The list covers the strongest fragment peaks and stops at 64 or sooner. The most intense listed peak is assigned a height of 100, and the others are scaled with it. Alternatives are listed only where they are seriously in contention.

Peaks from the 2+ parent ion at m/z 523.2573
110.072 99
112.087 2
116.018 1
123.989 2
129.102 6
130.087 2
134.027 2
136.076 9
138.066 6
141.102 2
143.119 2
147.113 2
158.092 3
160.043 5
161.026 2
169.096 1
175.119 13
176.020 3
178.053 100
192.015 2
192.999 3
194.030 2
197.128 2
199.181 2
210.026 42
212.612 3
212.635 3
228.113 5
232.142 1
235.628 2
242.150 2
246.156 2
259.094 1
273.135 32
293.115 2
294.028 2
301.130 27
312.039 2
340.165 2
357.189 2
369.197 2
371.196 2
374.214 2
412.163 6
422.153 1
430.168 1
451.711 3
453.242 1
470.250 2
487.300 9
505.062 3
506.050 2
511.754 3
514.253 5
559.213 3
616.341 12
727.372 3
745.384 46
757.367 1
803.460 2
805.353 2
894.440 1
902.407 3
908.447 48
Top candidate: HYEELQAR 0.99
Modified residues: none
Theoretical neutral mass: 1044.4989 Da
Precursor mass error: +1.1 ppm
Intensity explained: 59%
Bonds covered: 7 of 7
Neutral mass: 1044.500 Da
Order not shown by the fragments: none
Assigned peaks: imm H 110.072; imm R-NH3 112.087; imm Y 136.076; y1-NH3 158.092; y1 175.119; internal-LQ 242.150; y2 246.156; internal-EE 259.094; a2 273.135; internal-YE 293.115; b2 301.130; y3-NH3 357.189; y3 374.214; b3-H2O 412.163; internal-YEE 422.153; b3 430.168; y4 487.300; prec-H2O^2+ 514.253; b4 559.213; y5 616.341; y6-H2O 727.372; y6 745.384; y7 908.447

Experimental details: The sample originates from Homo sapiens. The sample: treatment: anti-DDX4 immunoprecipitation; extract: immunoprecipitate. Enzyme: trypsin. Run on LTQ Orbitrap Elite, fragmented with HCD.